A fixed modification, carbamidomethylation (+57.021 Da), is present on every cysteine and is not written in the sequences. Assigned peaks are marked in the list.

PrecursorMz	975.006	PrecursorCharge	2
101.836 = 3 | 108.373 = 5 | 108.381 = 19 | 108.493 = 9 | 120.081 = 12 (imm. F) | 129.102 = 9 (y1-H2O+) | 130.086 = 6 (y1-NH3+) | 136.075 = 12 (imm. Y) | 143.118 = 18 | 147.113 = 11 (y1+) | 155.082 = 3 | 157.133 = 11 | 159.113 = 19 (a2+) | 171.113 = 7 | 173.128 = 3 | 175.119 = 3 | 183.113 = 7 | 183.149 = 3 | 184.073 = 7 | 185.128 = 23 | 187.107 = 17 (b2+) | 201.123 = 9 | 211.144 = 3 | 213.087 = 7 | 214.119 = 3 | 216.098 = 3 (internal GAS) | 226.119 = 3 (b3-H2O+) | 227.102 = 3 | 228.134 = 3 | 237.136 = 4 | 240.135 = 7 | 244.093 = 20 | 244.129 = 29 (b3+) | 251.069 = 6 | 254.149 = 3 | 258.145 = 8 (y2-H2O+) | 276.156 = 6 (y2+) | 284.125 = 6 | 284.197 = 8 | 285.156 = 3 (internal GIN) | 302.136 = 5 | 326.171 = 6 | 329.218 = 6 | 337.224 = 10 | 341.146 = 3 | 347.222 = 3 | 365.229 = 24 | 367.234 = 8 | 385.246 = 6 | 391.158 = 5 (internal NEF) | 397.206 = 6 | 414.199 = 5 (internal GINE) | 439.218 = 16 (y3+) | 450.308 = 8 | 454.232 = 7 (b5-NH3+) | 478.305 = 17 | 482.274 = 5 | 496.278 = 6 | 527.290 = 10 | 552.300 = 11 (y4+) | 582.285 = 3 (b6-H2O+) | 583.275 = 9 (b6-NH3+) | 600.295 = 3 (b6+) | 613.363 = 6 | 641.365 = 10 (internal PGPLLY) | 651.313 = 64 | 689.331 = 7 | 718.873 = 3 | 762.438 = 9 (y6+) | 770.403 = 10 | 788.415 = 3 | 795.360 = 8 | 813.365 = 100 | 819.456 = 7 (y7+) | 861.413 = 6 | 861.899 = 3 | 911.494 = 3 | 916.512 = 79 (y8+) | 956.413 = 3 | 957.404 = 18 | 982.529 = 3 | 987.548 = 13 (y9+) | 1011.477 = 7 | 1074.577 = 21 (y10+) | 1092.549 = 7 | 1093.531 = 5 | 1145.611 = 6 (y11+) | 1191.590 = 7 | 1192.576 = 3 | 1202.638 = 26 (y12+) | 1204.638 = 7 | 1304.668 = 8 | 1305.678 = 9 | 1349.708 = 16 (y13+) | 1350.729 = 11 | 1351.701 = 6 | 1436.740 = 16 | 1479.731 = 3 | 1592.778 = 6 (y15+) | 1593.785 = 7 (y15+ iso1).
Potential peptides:
#1 SVGINEFGASAPGPLLYEK	confident, 99%
Mods: none
Calculated mass: 1947.9942 Da
Backbone bonds with an ion: 15 of 18
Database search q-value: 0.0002
Source protein: transketolase (D9Q98_000621, A0A9D4TYF9)
Protein positions: 683-701
Species: Chlorella vulgaris

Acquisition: The biological material was derived from Chlorella vulgaris. Pellets bead-homogenised in TRIS/NaCl/TCEP buffer with CHAPS rinse; acetone precipitation, TCEP reduction, iodoacetamide alkylation, trypsin digestion, C18 stage-tip desalting; nano-LC reversed-phase C18 245 min gradient on Q Exactive, DDA Top10 HCD, label-free. Recorded for this sample: material: whole cells; treatment: spark discharge; extract: pellet; time: directly processed. The enzyme used for digestion was trypsin. Acquisition: HCD on Q Exactive.